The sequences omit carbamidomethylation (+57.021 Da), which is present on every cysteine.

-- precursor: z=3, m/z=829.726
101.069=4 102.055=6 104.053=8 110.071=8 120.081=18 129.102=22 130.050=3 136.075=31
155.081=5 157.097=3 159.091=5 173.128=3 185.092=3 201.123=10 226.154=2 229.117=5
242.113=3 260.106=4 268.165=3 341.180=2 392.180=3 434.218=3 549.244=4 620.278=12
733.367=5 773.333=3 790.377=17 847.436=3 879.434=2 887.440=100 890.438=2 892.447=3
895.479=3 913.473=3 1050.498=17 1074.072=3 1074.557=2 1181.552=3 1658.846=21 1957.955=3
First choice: DLYANNVLSGGTTMYPGIADRMQ [strong]
Formula: C106H167N29O36S2
Theoretical neutral mass: 2486.1570 Da
Order not fixed by the main ion series: D1-L2, A4-V7, L8-T13, P16-G17, R21-Q23
Labelled peaks: Q immonium (101.069), M immonium (104.053), y1-NH3 (130.050), Y immonium (136.075), int(PG) (155.081), a2 (201.123), b2 (229.117), y2-H2O (260.106), int(PGI) (268.165), b3 (392.180), y3 (434.218), y4 (549.244), y5 (620.278), y6 (733.367), b7-NH3 (773.333), b7 (790.377), y8 (887.440), y17-NH3²⁺ (890.438), y9 (1050.498), y10 (1181.552)

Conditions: The sample originates from Mus musculus. Protease treatment was omitted before the peptides were measured. What were the spectra measured on? Q Exactive.